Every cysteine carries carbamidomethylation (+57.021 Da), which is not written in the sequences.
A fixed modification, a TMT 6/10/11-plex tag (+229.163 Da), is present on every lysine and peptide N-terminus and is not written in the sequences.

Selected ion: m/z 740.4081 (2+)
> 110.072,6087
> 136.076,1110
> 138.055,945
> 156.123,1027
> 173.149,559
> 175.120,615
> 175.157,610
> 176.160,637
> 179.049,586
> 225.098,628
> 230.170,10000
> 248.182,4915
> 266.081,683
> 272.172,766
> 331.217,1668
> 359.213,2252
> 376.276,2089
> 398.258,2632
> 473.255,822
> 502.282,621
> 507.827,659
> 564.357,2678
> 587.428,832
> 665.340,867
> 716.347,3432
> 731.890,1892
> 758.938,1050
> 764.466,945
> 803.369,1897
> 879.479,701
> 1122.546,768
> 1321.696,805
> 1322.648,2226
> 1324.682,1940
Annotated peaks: 376.28 [y_1+] | 564.36 [y_3+] | 764.47 [y_5+] | 359.21 [b_1+] | 473.26 [b_2+] | 716.35 [b_4+] | 803.37 [b_5+] | 331.22 [a_1+] | 731.89 [precursor-NH3++] | 230.17 [tag ion]
Matches:
1) ENQDSISTK [near certain, 99%]
Monoisotopic mass: 1478.7982 Da; Error: +2.3 ppm; Share of listed intensity explained: 46%; Bonds covered: 6 of 8; Species: Felis catus; Termini: one end was not made by the enzyme

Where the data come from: The sample was sourced from Felis catus. Recorded for this sample: material: serum. Cleaved with trypsin. Spectra were acquired on Q Exactive.